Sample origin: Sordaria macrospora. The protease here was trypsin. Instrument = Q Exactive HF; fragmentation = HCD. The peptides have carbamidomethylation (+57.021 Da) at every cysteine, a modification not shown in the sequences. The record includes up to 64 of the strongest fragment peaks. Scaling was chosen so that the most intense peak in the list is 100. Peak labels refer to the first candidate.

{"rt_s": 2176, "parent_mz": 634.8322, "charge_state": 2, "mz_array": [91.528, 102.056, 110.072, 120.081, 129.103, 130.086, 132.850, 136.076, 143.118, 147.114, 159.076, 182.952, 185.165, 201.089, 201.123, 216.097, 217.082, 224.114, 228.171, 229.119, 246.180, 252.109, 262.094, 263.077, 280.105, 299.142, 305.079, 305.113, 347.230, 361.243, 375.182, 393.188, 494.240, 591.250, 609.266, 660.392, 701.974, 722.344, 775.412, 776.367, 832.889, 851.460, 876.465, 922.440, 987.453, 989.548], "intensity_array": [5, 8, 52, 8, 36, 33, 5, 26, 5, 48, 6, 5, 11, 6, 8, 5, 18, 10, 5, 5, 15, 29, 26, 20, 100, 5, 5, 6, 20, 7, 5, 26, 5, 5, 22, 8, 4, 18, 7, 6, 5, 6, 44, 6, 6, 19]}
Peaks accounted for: 147.114 = y1, 246.180 = y2, 347.230 = y3, 660.392 = y6, 775.412 = y7, 876.465 = y8, 989.548 = y9, 280.105 = b2, 393.188 = b3, 494.240 = b4, 609.266 = b5, 722.344 = b6, 922.440 = b8, 129.103 = y1-H2O, 130.086 = y1-NH3, 228.171 = y2-H2O, 262.094 = b2-H2O, 263.077 = b2-NH3, 375.182 = b3-H2O, 591.250 = b5-H2O, 776.367 = b7-NH3, 252.109 = a2, 201.123 = TV internal, 217.082 = TD internal, 229.119 = DL internal, 102.056 = immonium E, 110.072 = immonium H
Matches:
1. [Formyl]-NHLTDLAETVK [90%]
Modifications: formylation on the N-terminus
Calculated mass: 1267.6408 Da
Matched intensity: 82%
Order not fixed by the main ion series: N1-H2, A7-E8